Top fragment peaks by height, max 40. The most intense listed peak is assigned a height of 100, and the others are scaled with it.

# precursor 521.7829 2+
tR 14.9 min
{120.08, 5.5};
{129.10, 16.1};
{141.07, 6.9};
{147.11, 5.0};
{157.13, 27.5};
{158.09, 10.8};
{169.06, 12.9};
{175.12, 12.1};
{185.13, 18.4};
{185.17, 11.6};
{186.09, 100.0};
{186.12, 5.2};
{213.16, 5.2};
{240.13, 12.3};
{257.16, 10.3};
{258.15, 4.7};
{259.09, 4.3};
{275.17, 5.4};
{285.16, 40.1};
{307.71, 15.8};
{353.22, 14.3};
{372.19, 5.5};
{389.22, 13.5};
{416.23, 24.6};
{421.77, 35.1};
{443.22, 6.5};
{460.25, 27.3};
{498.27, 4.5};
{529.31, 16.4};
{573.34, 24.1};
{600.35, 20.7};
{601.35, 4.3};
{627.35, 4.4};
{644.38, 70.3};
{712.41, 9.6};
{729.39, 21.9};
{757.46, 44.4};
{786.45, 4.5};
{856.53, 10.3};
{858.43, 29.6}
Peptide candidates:
#1 ALEEALGSPR | confident, 99%
Elemental formula: C44H75N13O16
Monoisotopic mass: 1041.5455 Da
Precursor error: +5.5 ppm
Protein match: Antifreeze-like/N-acetylneuraminic acid synthase C-terminal (DEACI_2064, A0A8S0WRA5)
Protein positions: 343-352
Precursor neutral mass: 1041.551 Da
Ion assignments: 175.12 (y1), 416.23 (y4), 529.31 (y5), 600.35 (y6), 729.39 (y7), 858.43 (y8), 185.13 (b2), 158.09 (y1-NH3), 157.13 (a2), 240.13 (LGS-H2O internal), 258.15 (LGS internal)
Likely interfering peptide: ANVIAIANQK (2+), giving 147.11 (y1), 186.09 (b2), 275.17 (y2), 285.16 (b3), 389.22 (y3), 460.25 (y4), 573.34 (y5), 644.38 (y6), 757.46 (y7), 856.53 (y8)

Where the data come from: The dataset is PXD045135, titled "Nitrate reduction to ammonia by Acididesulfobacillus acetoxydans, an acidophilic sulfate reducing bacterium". Species of origin: Acididesulfobacillus acetoxydans. Conditions of this sample: strain: DSM 29876; material: cells; medium: anoxic basal medium with glycerol and yeast extract; time: mid-exponential phase; treatment: sulfate as electron acceptor (20 mM sulfate). For digestion, trypsin was used. Run on Orbitrap Exploris 480, fragmented with HCD.